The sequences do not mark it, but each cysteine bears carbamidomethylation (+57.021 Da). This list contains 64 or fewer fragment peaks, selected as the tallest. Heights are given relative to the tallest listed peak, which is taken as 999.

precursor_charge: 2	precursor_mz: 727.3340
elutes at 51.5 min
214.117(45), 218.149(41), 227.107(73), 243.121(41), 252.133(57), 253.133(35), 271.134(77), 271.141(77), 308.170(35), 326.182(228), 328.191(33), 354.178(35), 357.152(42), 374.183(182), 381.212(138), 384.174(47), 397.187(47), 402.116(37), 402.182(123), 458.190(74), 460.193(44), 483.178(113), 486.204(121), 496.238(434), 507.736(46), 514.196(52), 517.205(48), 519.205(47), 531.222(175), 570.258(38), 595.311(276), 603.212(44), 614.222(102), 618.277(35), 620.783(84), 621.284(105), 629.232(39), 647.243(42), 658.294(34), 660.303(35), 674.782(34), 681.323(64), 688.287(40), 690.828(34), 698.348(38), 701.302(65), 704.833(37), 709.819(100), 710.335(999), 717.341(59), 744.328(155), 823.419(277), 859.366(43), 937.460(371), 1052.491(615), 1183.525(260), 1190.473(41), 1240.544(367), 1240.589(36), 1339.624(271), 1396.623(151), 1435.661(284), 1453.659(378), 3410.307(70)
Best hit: GGVGMDNIDVDYAK (high, 99%)
Chemical formula: C61H96N16O23S; Calculated monoisotopic mass: 1452.6555 Da; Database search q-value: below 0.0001; Stretches of unproven order: A13-K14
Labelled peaks:
mz,ion
710.335,y6
1052.491,y9
496.238,y4
1453.659,parent
937.460,y8
1240.544,y11
823.419,y7
595.311,y5
1339.624,y12
1183.525,y10
374.183,a5
744.328,b8
1396.623,y13
381.212,y3
402.182,b5
621.284,y11 2+ iso1
614.222,b7-NH3
620.783,y11 2+
271.141,b4
458.190,int. DNID
517.205,b6
384.174,b5-H2O
214.117,b3
859.366,b9
218.149,y2
253.133,b4-H2O

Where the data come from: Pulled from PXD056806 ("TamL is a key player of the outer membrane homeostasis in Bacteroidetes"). Sampled organism(s): Flavobacterium johnsoniae. The sample: medium: CYE medium. Digest: trypsin. Instrument: timsTOF Pro.